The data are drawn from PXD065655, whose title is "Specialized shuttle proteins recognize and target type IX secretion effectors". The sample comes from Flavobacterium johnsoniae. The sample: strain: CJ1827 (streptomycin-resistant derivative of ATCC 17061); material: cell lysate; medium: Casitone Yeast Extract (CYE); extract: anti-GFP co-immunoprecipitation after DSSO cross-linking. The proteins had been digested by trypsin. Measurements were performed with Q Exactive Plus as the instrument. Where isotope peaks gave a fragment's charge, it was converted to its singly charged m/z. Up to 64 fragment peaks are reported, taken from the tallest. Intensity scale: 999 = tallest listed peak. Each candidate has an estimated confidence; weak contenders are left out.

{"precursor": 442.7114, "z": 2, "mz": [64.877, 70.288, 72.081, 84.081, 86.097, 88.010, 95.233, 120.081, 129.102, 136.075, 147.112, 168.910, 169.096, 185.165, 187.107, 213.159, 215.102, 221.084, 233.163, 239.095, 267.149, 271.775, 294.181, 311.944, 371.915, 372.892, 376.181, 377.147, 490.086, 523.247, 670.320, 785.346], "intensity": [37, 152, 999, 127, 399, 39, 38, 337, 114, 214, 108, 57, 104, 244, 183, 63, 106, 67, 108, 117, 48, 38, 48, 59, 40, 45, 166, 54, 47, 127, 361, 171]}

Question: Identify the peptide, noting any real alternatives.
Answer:
1. VDFFGGDK (prob. 99%)

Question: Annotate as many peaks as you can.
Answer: 72.081 -> V immonium, 84.081 -> K-NH3 immonium, 120.081 -> F immonium, 129.102 -> y1-H2O, 147.112 -> y1, 187.107 -> a2, 215.102 -> b2, 376.181 -> y4, 377.147 -> internal FGGD, 523.247 -> y5, 670.320 -> y6, 785.346 -> y7

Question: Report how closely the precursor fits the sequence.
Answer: Since the calculated m/z is 442.7111, the error works out to +0.8 ppm.